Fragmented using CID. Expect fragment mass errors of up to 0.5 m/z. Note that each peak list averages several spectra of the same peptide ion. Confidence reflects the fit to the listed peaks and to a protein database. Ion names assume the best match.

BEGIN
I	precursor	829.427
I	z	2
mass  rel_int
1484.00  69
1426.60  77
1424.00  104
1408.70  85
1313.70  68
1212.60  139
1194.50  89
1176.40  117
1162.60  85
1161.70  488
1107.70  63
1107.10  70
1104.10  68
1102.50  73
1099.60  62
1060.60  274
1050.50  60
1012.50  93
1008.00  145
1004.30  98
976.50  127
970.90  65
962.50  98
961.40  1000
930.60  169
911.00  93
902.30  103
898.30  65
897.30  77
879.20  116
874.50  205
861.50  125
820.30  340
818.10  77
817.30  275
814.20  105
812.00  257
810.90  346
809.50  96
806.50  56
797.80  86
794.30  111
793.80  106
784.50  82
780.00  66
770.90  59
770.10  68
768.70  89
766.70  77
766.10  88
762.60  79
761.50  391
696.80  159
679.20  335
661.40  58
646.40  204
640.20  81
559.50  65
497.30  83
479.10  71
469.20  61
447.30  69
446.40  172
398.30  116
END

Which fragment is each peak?
961.40 is y9; 1161.70 is y11; 761.50 is y7; 820.30 is precursor-H2O++; 679.20 is b6-H2O; 1060.60 is y10; 874.50 is y8; 646.40 is y6; 446.40 is y4; 1212.60 is b11; 398.30 is b3; 962.50 is y9 M+1; 1012.50 is b9; 1162.60 is y11 M+1; 1408.70 is b13-H2O; 497.30 is b4; 784.50 is b7; 762.60 is y7 M+1; 1426.60 is b13; 479.10 is b4-H2O; 447.30 is y4 M+1; 1313.70 is b12; 559.50 is y5; 1099.60 is b10; 469.20 is a4

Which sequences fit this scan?
SM(ox)YVTVSLDSLTLGR (prob. 99%)

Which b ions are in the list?
b3, b4, b7, b9, b10, b11, b12 and b13.

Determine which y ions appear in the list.
y4, y5, y6, y7, y8, y9, y10 and y11.

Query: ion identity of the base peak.
m/z 961.40, ion y9, the last 9 residues (SLDSLTLGR), charge 1+.

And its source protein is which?
Uncharacterized protein C17G8.02 (SPAC17G8.02, Q10314), residues 275 to 289.